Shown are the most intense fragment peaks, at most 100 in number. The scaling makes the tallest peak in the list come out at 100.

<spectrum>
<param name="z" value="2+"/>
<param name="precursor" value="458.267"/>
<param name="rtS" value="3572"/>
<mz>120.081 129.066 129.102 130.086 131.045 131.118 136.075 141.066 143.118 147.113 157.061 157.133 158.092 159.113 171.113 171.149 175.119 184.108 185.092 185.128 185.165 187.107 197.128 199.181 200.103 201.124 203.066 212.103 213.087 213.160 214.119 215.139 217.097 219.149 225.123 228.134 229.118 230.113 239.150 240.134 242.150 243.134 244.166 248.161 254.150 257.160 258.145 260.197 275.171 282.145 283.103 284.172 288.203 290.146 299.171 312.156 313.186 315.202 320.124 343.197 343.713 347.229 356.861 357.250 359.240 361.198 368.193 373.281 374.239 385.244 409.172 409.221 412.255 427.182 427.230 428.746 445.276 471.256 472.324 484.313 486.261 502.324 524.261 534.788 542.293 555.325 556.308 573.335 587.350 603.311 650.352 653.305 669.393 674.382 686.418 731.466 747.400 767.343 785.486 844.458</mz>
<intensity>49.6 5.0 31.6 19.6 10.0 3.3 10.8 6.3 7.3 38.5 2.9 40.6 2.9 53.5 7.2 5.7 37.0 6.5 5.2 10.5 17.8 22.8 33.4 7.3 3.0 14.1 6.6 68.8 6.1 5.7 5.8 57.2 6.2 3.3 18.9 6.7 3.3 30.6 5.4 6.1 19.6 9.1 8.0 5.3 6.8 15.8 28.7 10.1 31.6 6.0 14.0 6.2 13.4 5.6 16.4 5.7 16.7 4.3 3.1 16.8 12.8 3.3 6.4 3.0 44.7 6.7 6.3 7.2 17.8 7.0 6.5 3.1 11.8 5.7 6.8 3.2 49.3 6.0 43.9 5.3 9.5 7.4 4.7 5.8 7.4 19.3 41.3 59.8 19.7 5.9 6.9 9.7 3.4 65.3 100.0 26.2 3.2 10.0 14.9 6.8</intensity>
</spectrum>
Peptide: [+43.0058]-SVLQAVQK
How sure: 65%
Alternatives: [+43.0058]-SVIQAVQK (confidence 25%)
The sequence fits with Ile and with Leu.
Precursor neutral mass: 914.519 Da
Peak labels (top candidate):
129.10	y1-H2O
130.09	y1-NH3
131.05	b1
147.11	y1
212.10	b2-H2O
230.11	b2
257.16	y2-H2O
258.15	y2-NH3
275.17	y2
299.17	int QAV
313.19	int LQA
315.20	a3
343.20	b3
343.71	y6^2+
374.24	y3
412.26	int VLQA
427.23	int QAVQ
445.28	y4
471.26	b4
542.29	b5
556.31	y5-NH3
573.34	y5
669.39	y6-NH3
686.42	y6
785.49	y7

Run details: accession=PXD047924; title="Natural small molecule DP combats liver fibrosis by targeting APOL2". The sample material stems from Homo sapiens. The digest was prepared with trypsin. Fragmentation was carried out by HCD, with Q Exactive as the instrument.